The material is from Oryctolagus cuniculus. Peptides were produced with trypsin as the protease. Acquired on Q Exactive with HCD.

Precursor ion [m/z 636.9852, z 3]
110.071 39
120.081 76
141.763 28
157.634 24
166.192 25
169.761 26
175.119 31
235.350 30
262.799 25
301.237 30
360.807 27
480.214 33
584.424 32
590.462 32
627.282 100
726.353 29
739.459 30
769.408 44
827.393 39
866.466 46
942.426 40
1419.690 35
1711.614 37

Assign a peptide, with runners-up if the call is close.
(tmt)-C(mmts)TFVTDTPMLNHVR (0.99)

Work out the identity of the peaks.
  110.071 H immonium
  120.081 F immonium
  175.119 y_1+
  480.214 b_2+
  627.282 b_3+
  726.353 b_4+
  769.408 y_6+
  827.393 b_5+
  866.466 y_7+
  942.426 b_6+

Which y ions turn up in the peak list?
y1, y6 and y7.

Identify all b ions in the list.
b2, b3, b4, b5 and b6.

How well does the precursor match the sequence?
Compared with the calculated m/z (636.9826), the error amounts to +4.1 ppm.